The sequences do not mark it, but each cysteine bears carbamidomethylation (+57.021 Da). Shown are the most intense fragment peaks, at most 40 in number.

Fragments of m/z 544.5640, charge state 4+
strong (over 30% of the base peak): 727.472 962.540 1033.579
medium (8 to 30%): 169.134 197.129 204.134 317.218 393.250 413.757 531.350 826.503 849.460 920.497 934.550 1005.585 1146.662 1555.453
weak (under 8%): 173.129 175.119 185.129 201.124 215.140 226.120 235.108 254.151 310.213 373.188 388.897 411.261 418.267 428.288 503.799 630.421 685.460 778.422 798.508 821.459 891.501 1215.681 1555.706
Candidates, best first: {"AVHKN[Deamidated]GGIIAAICAAPVLTLGK": "75%"}
Measured neutral mass: 2174.227 Da
Peak labels: y2 = 204.134, y3 = 317.218, y4 = 418.267, y5 = 531.350, y6 = 630.421, y7 = 727.472, y8 = 798.508, b8 = 778.422, b9 = 891.501, b10 = 962.540, b11 = 1033.579, b12 = 1146.662, y4-17^2+ = 201.124, a10 = 934.550, a11 = 1005.585, PV-28 internal = 169.134, IA internal = 185.129, PV internal = 197.129, LT internal = 215.140, PVL internal = 310.213, PVLT internal = 411.261

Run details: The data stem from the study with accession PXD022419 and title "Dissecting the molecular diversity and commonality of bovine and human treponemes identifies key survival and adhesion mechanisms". Experimental condition: organism: Treponema phagedenis; material: cell pellet. The peptides result from digestion with trypsin. Acquisition instrument: Q Exactive.